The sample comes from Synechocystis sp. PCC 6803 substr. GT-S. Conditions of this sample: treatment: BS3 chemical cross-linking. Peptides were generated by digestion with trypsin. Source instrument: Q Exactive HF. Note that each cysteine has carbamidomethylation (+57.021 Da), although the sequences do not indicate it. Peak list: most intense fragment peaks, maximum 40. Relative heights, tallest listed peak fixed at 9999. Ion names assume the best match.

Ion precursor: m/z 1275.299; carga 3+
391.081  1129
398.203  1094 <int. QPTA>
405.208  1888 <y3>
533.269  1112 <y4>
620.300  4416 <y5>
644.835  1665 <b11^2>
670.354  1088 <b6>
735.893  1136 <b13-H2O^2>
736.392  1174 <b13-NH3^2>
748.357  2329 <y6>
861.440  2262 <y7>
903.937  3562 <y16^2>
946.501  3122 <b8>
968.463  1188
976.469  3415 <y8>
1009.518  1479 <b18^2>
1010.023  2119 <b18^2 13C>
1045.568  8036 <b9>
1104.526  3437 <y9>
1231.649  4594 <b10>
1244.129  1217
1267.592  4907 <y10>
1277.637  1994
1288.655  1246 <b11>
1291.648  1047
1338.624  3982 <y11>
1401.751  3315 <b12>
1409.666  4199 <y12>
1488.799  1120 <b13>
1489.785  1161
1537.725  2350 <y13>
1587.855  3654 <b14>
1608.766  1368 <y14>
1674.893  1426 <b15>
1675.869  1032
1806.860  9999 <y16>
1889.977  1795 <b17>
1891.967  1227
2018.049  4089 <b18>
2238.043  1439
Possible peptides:
#1 RPITSDYIVWGLSVSSQQPTAQAAYQDLQSQTER | almost certain
Backbone bonds with an ion: 23 of 33
From protein: Slr1258 protein (slr1258, P73798)
Order not fixed by the main ion series: R1-D6, Y7-I8, S16-Q17, P19-T20, T32-R34